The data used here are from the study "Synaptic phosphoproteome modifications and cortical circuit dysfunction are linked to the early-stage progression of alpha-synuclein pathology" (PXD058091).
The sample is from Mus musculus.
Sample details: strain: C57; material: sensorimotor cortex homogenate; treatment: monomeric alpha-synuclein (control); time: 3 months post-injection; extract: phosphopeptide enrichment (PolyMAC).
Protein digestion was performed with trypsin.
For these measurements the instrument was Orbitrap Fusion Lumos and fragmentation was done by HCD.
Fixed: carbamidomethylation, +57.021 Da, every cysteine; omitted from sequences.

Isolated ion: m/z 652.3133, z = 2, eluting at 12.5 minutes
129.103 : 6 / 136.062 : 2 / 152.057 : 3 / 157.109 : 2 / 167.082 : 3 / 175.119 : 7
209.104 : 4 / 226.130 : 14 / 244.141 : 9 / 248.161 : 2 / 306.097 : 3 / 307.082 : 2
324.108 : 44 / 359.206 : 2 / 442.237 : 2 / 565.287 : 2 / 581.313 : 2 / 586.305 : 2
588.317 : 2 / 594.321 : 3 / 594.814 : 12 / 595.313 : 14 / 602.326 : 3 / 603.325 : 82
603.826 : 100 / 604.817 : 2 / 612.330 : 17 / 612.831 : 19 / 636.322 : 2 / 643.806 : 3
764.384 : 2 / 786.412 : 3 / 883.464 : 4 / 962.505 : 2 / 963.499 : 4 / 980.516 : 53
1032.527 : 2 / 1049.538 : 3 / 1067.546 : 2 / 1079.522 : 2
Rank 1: RS[Phospho]PPPSPTTQR - very high
Modified residues: phosphorylation on S2; Mass error: +3.0 ppm; Matched intensity: 74%; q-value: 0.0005; Protein: Dynamin-3 (Dnm3, Q8BZ98); Protein positions: 762-772; Organism: Mus musculus; Residues whose order the peaks leave open: R1-S2, P5-S6, P7-Q10
Fragment assignments:
m/z 157.109: y1-H2O
m/z 175.119: y1
m/z 226.130: b2-H3PO4
m/z 306.097: b2-H2O
m/z 307.082: b2-NH3
m/z 324.108: b2
m/z 442.237: y8^2
m/z 602.326: y5
m/z 603.325: precursor-H3PO4^2
m/z 603.826: precursor-H3PO4^2+i
m/z 643.806: precursor-NH3^2
m/z 786.412: y7
m/z 883.464: y8
m/z 962.505: y9-H2O
m/z 963.499: y9-NH3
m/z 980.516: y9
m/z 1049.538: y10-H3PO4